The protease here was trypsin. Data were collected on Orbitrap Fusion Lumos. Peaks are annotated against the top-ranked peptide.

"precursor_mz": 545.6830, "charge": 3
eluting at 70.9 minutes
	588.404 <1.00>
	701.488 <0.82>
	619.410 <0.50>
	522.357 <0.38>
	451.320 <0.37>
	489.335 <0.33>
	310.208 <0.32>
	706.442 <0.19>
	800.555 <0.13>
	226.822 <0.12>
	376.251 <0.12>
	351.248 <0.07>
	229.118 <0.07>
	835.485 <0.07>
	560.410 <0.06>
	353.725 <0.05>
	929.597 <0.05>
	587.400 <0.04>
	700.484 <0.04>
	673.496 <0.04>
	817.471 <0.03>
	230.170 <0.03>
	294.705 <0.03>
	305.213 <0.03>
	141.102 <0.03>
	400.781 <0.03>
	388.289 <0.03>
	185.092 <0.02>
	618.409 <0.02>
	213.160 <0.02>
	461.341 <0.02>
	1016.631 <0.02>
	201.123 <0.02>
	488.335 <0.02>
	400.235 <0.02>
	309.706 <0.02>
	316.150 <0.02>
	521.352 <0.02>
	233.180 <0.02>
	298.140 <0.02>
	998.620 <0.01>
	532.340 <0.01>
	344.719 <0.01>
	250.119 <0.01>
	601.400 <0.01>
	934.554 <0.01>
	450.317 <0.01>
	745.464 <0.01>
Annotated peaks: 185.09 internal SP, 201.12 internal VE-28, 213.16 internal LV, 229.12 internal VE, 298.14 internal VES-18, 305.21 tag ion, 310.21 y3(2+), 316.15 internal VES, 344.72 y4-18(2+), 353.73 y4(2+), 376.25 b1, 451.32 y1, 461.34 a2, 489.34 b2, 522.36 y2, 560.41 a3, 588.40 b3, 601.40 y3-18, 619.41 y3, 673.50 a4, 701.49 b4, 706.44 y4, 800.56 b5, 817.47 y5-18, 835.49 y5, 929.60 b6, 934.55 y6, 998.62 b7-18, 1016.63 b7
First choice: [+304.2071]-ALVIVESPAK[+304.2071]
Est. probability: 99%
Theoretical neutral mass: 1634.0264 Da
Matched intensity: 89%
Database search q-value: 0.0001